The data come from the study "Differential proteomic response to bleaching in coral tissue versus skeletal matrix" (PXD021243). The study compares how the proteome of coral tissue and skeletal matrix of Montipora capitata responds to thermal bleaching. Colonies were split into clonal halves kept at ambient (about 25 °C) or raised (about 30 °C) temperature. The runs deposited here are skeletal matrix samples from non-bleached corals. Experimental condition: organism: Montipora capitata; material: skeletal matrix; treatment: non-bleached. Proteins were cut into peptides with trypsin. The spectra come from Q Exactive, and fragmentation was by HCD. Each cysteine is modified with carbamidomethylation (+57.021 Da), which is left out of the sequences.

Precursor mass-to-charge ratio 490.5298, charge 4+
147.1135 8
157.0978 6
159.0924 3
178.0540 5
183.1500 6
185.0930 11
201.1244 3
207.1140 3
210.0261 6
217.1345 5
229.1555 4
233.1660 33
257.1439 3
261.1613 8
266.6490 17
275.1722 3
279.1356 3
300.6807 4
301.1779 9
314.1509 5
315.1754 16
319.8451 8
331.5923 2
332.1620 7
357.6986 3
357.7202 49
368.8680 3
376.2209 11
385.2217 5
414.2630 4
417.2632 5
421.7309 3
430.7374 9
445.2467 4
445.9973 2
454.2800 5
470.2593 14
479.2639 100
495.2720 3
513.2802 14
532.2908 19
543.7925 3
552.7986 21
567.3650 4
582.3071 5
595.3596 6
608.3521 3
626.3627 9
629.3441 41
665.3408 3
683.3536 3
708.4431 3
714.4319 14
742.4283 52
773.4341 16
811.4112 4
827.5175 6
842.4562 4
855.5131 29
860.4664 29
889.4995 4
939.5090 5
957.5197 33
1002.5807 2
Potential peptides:
1. FIRDPILFPSFIHTQK, probability 0.99
PTMs: none
Elemental formula: C95H143N23O22
Precursor mass error: +6.3 ppm
Explained intensity: 81%
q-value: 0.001
Termini: one end was not made by the enzyme
Fragment matches:
y1	147.11
int(PS-CO)	157.10
int(PS)	185.09
a2	233.17
y4++	257.14
b2	261.16
b4++	266.65
y2	275.17
int(FPS-H2O)	314.15
b5++	315.18
y8+++	319.85
int(FPS)	332.16
y9+++	368.87
y3	376.22
int(IRD)	385.22
b3	417.26
y7-H2O++	421.73
y7++	430.74
int(LFPS)	445.25
y8-H2O++	470.26
y8++	479.26
y4-H2O	495.27
y4	513.28
b4	532.29
y9-H2O++	543.79
y9++	552.80
int(PSFIH)	582.31
y5-H2O	608.35
y5	626.36
b5	629.34
int(PSFIHT)	683.35
a6	714.43
b6	742.43
y6	773.43
a7	827.52
y7-H2O	842.46
b7	855.51
y7	860.47
y8-H2O	939.51
y8	957.52
b8	1002.58